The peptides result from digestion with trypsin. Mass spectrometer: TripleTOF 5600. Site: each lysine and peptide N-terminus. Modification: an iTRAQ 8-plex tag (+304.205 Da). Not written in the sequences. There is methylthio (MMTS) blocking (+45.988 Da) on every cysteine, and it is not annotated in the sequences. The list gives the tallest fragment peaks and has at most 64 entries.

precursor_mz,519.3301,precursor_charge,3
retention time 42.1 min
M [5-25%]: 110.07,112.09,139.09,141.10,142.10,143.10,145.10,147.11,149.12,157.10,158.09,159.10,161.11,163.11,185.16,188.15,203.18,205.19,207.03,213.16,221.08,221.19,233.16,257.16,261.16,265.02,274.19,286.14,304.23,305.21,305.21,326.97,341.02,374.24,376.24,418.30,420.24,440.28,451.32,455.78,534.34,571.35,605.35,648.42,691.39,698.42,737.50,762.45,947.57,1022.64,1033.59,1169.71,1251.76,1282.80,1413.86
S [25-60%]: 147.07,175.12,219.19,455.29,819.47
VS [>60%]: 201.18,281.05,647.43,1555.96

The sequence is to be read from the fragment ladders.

The precursor at m/z 519.3301 with charge 3+ has a neutral mass of 1554.968 Da.

y ions: C-terminus first, starting mass water plus a proton (19.018):
y1 175.12: +156.10 = R
y2 274.19: +99.07 = V
y4 534.34: +260.15 = a gap (could be F + L/I, in either order)
y5 647.43: +113.09 = L/I
y6 762.45: +115.02 = D
y7 819.47: +57.02 = G
Gap between the last y ion and the whole peptide (MH+): 736.51 = K(+304.21) with the terminal +304.21

b series, read from the N-terminus, beginning at a proton (1.007):
b1 737.50: +736.49 = K(+304.21) with the terminal +304.21
b? 1022.64: +285.14 = a gap (could be E + R, or V + W, in either order)
b? 1169.71: +147.07 = F
b? 1282.80: +113.09 = L/I
What remains between the final b ion and the whole peptide (MH+, less water)? 255.17 = a gap (could be R + V, in either order)

KGDIFLVR, calculated mass 1554.971 Da, is the peptide that was matched. The steps do not tell L from I, so the letters chosen there are not shown by the ladders.

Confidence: firm, 99%
What each peak is:
- 112.09: imm(R-NH3)
- 158.09: y1-NH3
- 175.12: y1
- 257.16: y2-NH3
- 274.19: y2
- 305.21: intact tag
- 374.24: IFL internal
- 455.29: b3²⁺
- 534.34: y4
- 647.43: y5
- 737.50: b1
- 762.45: y6
- 819.47: y7
- 1022.64: b4
- 1169.71: b5
- 1282.80: b6